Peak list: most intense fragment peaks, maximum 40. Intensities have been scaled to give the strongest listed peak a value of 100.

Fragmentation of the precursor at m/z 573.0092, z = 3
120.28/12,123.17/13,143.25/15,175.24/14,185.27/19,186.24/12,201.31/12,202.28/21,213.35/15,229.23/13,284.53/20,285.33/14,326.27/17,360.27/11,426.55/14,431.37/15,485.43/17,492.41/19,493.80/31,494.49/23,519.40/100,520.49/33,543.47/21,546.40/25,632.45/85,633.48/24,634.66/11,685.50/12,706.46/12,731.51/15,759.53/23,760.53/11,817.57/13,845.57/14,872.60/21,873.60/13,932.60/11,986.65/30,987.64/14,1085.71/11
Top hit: LAGHLPLGLNVLGSSLR (confidence 99%)
Modified residues: none
Chemical formula: C77H133N23O21
Theoretical neutral mass: 1716.0046 Da
Share of listed intensity explained: 62%
Bond coverage: 8 of 16
Neutral mass: 1716.006 Da
Order taken from the database: L1-A2, G3-L5, P6-G8, G13-L16
Fragment matches: 175.24 y1+, 185.27 b2+, 492.41 b5+, 493.80 b10++, 519.40 y5+, 520.49 y5+ M+1, 543.47 b11++, 632.45 y6+, 633.48 y6+ M+1, 706.46 b15-H2O++, 731.51 y7+, 759.53 b8+, 760.53 b8+ M+1, 845.57 y8+, 872.60 b9+, 873.60 b9+ M+1, 986.65 b10+, 987.64 b10+ M+1, 1085.71 b11+

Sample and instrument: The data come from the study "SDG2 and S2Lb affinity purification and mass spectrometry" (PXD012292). Sample species: Arabidopsis thaliana. The sample: material: seedlings; time: 10 days old. The digest was prepared with trypsin. Data acquired on Orbitrap Fusion. Low-resolution MS/MS; allow 0.5 m/z on fragment masses.